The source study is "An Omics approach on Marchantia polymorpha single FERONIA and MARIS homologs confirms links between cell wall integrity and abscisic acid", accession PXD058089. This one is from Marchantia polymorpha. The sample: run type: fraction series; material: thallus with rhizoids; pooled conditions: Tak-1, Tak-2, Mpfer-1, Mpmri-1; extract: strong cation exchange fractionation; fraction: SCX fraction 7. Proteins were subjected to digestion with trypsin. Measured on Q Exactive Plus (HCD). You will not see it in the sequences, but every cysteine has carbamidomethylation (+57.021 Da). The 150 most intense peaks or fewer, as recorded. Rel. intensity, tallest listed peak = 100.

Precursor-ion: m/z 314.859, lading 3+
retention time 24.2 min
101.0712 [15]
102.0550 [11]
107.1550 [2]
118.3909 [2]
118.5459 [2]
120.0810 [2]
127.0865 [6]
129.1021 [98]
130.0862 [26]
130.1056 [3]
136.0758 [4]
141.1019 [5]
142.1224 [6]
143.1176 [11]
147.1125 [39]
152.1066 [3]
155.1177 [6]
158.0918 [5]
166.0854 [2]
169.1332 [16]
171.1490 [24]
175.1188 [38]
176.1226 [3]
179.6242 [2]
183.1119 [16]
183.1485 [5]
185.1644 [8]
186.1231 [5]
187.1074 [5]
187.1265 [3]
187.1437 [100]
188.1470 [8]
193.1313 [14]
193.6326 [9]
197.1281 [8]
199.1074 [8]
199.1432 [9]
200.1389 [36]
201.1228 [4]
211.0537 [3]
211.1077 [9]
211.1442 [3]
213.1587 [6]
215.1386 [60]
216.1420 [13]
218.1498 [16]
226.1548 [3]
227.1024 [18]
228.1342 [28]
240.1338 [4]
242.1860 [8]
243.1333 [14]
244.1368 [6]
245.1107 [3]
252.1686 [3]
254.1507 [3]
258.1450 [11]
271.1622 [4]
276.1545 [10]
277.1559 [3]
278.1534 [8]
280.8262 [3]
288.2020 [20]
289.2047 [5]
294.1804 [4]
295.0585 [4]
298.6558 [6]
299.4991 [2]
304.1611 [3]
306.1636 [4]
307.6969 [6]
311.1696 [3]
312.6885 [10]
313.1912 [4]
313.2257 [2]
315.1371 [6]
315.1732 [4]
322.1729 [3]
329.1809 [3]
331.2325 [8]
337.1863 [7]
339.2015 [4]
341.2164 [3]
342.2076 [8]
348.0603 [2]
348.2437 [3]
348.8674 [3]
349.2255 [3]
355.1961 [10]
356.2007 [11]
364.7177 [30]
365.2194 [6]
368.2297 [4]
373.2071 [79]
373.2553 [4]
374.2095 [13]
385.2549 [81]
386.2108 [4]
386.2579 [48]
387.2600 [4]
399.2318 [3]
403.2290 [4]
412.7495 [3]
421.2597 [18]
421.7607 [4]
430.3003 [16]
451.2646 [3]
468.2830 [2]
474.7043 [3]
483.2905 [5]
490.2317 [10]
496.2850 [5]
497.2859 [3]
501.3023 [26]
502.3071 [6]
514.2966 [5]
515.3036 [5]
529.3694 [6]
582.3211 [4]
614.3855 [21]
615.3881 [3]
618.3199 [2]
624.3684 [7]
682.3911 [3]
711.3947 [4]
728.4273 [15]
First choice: TLNLKPEK
Match probability: 0.99
Mods: none
Elemental formula: C42H75N11O13
Intensity explained: 47%
Measured neutral mass: 941.555 Da
Stretches of unproven order: none
Ions assigned: 147.1125 [y1] | 276.1545 [y2] | 373.2071 [y3] | 187.1074 [y3²⁺] | 501.3023 [y4] | 614.3855 [y5] | 307.6969 [y5²⁺] | 728.4273 [y6] | 364.7177 [y6²⁺] | 421.2597 [y7²⁺] | 215.1386 [b2] | 329.1809 [b3] | 129.1021 [y1-H2O] | 130.0862 [y1-NH3] | 258.1450 [y2-H2O] | 355.1961 [y3-H2O] | 483.2905 [y4-H2O] | 711.3947 [y6-NH3] | 356.2007 [y6-NH3²⁺] | 412.7495 [y7-NH3²⁺] | 197.1281 [b2-H2O] | 311.1696 [b3-H2O] | 187.1437 [a2] | 341.2164 [int(LNL)] | 468.2830 [int(LKPE)] | 102.0550 [imm. E] | 130.1056 [y1-H2O iso1] | 188.1470 [a2 iso1] | 216.1420 [b2 iso1] | 277.1559 [y2 iso1] | 365.2194 [y6²⁺ iso1] | 374.2095 [y3 iso1] | 421.7607 [y7²⁺ iso1] | 502.3071 [y4 iso1] | 615.3881 [y5 iso1]